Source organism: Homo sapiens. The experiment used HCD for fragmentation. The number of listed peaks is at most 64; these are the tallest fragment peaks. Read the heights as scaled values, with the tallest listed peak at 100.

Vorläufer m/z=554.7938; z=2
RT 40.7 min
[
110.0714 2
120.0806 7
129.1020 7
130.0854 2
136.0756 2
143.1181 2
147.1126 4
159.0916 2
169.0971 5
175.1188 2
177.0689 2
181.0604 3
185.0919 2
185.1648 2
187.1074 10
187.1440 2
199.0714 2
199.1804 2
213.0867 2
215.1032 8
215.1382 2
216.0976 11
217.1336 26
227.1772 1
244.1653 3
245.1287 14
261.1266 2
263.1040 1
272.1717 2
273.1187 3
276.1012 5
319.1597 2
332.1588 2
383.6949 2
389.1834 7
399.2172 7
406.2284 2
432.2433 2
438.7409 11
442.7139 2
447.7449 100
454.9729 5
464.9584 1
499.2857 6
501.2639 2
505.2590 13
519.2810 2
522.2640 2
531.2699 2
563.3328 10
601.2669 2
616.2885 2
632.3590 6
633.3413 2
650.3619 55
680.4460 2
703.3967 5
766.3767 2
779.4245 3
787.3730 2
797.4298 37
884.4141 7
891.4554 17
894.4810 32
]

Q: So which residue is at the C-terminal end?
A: That is lysine (K).

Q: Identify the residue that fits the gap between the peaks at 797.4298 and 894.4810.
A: The residue mass of proline (P) is 97.0528, which matches the gap of 97.0512.

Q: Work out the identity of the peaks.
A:
147.1126  y(1) +K
244.1653  y(2) +P
563.3328  y(4) +YR
650.3619  y(5) +S
797.4298  y(6) +F
399.2172  y(6)^2+
894.4810  y(7) +P
447.7449  y(7)^2+
505.2590  y(8)^2+ +D
215.1032  b(2) +VD
129.1020  y(1)-H2O
130.0854  y(1)-NH3
633.3413  y(5)-NH3
779.4245  y(6)-H2O
438.7409  y(7)-H2O^2+
187.1074  a(2)
185.0919  internal DP-CO
213.0867  internal DP
217.1336  internal PF-CO
245.1287  internal PF
332.1588  internal PFS
120.0806  immonium F
136.0756  immonium Y

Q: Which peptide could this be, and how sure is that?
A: VDPFSYRPK - 0.99

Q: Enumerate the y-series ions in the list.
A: y1, y2, y4, y5, y6, y7 and y8.

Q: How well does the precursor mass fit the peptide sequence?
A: Using the theoretical m/z of 554.7929, one obtains an error of +1.6 ppm.

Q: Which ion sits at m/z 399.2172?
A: The peak at m/z 399.2172 is the ion y(6)^2+, which here means the last 6 residues (FSYRPK), charge 2+.

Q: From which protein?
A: Myogenic factor 6 (MYF6, P23409), residues 162 to 170.